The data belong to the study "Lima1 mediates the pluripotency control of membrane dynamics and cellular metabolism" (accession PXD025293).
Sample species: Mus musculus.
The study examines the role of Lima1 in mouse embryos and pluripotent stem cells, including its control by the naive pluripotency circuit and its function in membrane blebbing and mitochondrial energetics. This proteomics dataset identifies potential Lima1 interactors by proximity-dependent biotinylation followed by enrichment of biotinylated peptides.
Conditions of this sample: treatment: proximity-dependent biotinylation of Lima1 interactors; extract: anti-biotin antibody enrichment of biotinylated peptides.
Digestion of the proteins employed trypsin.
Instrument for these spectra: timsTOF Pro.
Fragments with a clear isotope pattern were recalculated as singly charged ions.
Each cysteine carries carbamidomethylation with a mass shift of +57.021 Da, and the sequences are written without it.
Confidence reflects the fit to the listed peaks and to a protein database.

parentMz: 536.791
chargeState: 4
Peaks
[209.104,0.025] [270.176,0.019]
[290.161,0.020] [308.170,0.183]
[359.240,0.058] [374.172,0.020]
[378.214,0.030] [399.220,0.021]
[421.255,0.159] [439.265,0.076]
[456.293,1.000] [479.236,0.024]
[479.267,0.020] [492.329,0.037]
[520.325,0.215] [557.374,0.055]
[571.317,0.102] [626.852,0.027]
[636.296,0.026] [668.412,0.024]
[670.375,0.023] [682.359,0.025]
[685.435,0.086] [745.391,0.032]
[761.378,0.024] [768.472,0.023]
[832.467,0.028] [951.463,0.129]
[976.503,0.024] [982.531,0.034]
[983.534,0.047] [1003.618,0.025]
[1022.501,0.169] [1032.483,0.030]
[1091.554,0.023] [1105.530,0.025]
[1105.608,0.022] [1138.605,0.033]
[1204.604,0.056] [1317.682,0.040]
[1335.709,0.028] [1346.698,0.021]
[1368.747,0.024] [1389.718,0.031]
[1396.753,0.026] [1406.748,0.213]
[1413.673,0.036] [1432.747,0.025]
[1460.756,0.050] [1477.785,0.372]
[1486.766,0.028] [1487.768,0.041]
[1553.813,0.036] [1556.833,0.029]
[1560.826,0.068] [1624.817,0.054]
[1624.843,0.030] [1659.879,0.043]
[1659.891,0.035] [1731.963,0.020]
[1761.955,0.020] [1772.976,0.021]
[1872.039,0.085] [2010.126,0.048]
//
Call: AHVIVM[Oxidation]AAT[Dehydrated]NRPNSIDPALR (good, 85%)
Mods: oxidation on M6 and dehydration on T9
Formula: C92H154N30O27S
Protein match: Transitional endoplasmic reticulum ATPase (Vcp, Q01853)
Protein positions: 339-358
Taxon: Mus musculus
Order taken from the database: A1-H2, T9-R11, P12-S14, A18-R20
Annotated peaks: y3+ = 359.240; y4+ = 456.293; y5+ = 571.317; y9+ = 982.531; y12+ = 1335.709; y13+ = 1406.748; y14+ = 1477.785; y15+ = 1624.817; b2+ = 209.104; b3+ = 308.170; b4+ = 421.255; b5+ = 520.325; b14+ = 1460.756; y4-NH3+ = 439.265; y13-NH3+ = 1389.718; y15-CH4SO+ = 1560.826; y16-CH4SO+ = 1659.891; y17-CH4SO+ = 1772.976; y18-CH4SO+ = 1872.039; b3-H2O+ = 290.161; b16-CH4SO+ = 1624.843; b19-H2O++ = 976.503; a5+ = 492.329; a14+ = 1432.747